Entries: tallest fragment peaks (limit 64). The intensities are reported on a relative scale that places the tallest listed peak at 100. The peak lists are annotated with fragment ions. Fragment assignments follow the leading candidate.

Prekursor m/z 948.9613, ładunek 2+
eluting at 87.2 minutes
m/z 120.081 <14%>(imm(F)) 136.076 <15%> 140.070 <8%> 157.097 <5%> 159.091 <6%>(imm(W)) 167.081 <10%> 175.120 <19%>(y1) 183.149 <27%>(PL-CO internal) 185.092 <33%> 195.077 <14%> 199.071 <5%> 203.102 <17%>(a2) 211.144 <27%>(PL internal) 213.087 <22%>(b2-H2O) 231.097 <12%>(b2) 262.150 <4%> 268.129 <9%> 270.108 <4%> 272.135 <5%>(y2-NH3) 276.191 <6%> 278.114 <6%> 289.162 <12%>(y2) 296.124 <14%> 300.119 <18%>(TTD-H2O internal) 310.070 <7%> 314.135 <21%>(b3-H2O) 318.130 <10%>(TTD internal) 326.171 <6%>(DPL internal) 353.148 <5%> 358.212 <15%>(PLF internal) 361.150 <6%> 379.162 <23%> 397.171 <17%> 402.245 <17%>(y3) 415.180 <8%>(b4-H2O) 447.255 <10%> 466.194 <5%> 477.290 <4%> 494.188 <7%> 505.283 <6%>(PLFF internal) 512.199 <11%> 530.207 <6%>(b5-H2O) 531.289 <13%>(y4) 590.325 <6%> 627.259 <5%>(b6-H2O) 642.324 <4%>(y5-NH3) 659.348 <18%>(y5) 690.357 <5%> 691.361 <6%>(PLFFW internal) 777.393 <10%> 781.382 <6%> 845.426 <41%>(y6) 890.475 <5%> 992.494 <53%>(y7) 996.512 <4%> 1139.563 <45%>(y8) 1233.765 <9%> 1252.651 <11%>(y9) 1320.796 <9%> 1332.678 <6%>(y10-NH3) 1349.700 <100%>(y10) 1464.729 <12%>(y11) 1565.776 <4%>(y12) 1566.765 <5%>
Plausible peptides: {"ETTTDPLFFWQELNR": "99%"}
Formula: C87H125N21O27; Error: +1.4 ppm; Matched intensity: 67%; Cleavages seen: 13 of 14; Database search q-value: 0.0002; Protein match: Nuclear pore protein (PTSG_11587, F2TWJ9); Observed mass: 1895.908 Da

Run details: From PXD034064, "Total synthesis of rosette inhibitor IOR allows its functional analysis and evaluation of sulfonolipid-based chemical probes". The digest was prepared with trypsin.